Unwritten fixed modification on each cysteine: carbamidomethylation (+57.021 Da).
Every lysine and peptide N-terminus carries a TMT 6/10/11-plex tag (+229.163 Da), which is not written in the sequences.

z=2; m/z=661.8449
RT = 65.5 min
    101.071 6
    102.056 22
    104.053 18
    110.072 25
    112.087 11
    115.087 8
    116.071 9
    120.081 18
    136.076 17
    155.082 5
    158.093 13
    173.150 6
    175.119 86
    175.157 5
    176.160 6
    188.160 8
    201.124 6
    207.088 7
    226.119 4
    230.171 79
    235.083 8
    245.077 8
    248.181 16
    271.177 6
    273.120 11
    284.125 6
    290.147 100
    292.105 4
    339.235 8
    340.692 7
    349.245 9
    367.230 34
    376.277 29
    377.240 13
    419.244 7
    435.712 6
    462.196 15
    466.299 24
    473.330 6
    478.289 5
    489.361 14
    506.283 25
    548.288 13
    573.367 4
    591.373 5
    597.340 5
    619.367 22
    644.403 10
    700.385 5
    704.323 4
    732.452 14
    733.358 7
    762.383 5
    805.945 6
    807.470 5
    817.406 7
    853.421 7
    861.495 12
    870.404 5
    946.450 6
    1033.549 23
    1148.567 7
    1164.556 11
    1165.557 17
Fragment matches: 175.119 is y1 +R, 290.147 is y2 +D, 462.196 is y4 +GD, 704.323 is y6 +LE, 817.406 is y7 +L, 946.450 is y8 +E, 377.240 is b1 +F, 506.283 is b2 +E, 619.367 is b3 +L, 732.452 is b4 +L, 861.495 is b5 +E, 1033.549 is b7 +GD, 1148.567 is b8 +D, 158.093 is y1-NH3, 273.120 is y2-NH3, 349.245 is a1, 478.289 is a2, 591.373 is a3, 102.056 is immonium E, 112.087 is immonium R-NH3, 120.081 is immonium F, 230.171 is intact tag
Peptide call: FELLEGDDR (0.99)
Matched intensity: 55%
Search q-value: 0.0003
Protein match: IQ motif containing GTPase activating protein 2 (IQGAP2, I3KGQ1)
Measured neutral mass: 1321.675 Da
Stretches of unproven order: G6-D7

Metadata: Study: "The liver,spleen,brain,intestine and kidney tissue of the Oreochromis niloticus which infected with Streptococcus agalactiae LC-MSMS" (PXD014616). Species: Oreochromis niloticus niloticus. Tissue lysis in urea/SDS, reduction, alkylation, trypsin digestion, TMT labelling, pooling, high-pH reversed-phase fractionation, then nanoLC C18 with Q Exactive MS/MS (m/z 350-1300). The sample: fraction: 5. Proteolytic enzyme: trypsin. Acquisition details: instrument Q Exactive, fragmentation HCD.